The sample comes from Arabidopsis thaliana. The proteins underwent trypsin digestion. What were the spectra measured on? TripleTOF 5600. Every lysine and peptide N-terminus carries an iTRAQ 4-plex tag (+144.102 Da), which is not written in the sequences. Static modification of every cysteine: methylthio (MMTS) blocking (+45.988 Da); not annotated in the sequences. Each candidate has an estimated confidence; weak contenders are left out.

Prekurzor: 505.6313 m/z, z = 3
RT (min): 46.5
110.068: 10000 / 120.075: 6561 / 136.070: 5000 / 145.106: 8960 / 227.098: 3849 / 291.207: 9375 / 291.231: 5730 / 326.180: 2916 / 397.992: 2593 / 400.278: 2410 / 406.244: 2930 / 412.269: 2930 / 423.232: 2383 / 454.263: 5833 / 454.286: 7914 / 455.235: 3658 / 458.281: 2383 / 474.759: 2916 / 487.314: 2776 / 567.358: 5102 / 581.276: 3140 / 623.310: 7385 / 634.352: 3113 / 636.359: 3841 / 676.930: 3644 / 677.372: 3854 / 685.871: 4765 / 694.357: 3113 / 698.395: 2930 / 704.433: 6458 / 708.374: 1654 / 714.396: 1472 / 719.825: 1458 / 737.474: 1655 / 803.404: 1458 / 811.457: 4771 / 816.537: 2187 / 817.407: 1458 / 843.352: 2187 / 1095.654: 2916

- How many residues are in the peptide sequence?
  10 residues long.

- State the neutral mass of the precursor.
  Neutral mass = 3 × (m/z − 1.00728) = 1513.872 Da.

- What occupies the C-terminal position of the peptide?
  Lysine, i.e. K.

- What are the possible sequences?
  1. VPEVEIHLYK	99%

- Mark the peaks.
  - 454.286: y2
- 474.759: b7++
- 567.358: y3
- 636.359: y9++
- 698.395: b5
- 704.433: y4
- 811.457: b6

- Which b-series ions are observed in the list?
  b5, b6 and b7.

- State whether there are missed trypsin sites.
  No missed cleavages.